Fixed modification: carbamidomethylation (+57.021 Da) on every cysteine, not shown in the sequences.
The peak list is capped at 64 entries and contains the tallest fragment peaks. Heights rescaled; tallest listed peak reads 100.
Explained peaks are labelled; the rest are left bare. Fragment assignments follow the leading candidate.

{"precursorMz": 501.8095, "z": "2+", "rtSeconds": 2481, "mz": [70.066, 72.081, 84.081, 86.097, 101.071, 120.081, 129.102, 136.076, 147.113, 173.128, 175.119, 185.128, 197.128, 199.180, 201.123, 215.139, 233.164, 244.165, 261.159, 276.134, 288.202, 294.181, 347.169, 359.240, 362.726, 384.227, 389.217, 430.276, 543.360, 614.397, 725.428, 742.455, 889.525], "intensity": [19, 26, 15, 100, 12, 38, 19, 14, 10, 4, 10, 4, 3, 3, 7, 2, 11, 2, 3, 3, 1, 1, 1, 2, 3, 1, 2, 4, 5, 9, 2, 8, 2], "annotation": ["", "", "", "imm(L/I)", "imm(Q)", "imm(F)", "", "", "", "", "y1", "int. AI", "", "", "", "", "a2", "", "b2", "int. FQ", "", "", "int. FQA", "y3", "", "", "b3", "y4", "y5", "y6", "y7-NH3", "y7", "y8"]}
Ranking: {"IFQAIAIAR": "99%"}
Modifications: none
Elemental formula: C47H79N13O11
Calculated mass: 1001.6022 Da
Error: +2.2 ppm
Explained intensity: 62%
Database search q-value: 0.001
Neutral mass: 1001.604 Da

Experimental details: The digestion used trypsin. MS used: Q Exactive HF.